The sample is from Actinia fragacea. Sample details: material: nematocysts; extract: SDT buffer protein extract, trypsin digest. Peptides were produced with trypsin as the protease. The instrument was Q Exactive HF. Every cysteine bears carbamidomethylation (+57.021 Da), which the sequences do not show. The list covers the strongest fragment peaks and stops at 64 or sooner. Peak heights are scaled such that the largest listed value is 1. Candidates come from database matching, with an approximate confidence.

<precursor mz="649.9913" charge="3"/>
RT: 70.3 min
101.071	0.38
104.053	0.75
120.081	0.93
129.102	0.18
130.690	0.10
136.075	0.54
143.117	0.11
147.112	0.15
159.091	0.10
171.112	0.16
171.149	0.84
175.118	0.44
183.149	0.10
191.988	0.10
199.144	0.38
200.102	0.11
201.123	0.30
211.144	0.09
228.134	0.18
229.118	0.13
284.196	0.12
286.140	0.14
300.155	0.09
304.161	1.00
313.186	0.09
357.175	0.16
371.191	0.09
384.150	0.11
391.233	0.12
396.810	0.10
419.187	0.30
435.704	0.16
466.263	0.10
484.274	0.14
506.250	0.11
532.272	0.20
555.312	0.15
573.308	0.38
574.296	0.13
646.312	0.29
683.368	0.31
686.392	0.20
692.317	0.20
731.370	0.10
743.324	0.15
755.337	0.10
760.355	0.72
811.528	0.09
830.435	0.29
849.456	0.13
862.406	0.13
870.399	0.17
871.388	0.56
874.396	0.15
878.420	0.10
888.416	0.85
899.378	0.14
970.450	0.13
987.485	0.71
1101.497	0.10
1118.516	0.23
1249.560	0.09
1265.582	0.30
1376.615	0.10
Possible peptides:
- VVGDLAQFMVQNNLDER | 99%
Mods: none
Chemical formula: C83H134N24O28S
Calculated monoisotopic mass: 1946.9520 Da
Mass error: +0.0 ppm
Share of listed intensity explained: 74%
Bond coverage: 14 of 16
From protein: Pyruvate carboxylase (LOC116302224, A0A6P8IKJ8)
Protein positions: 928-944
Measured neutral mass: 1946.952 Da
Ion assignments: 101.071 [imm Q]; 104.053 [imm M]; 120.081 [imm F]; 171.149 [a2]; 175.118 [y1]; 199.144 [b2]; 200.102 [int(AQ)]; 201.123 [int(DL-CO)]; 228.134 [int(VQ)]; 229.118 [int(DL)]; 286.140 [int(GDL)]; 300.155 [int(DLA)]; 304.161 [y2]; 313.186 [int(LAQ)]; 357.175 [int(GDLA)]; 371.191 [b4]; 419.187 [y3]; 435.704 [y7-H2O++]; 466.263 [b5-H2O]; 484.274 [b5]; 532.272 [y4]; 555.312 [b6]; 646.312 [y5]; 683.368 [b7]; 743.324 [y6-NH3]; 760.355 [y6]; 830.435 [b8]; 870.399 [y7-H2O]; 871.388 [y7-NH3]; 888.416 [y7]; 970.450 [y8-NH3]; 987.485 [y8]; 1101.497 [y9-NH3]; 1118.516 [y9]; 1265.582 [y10]; 1376.615 [y11-NH3]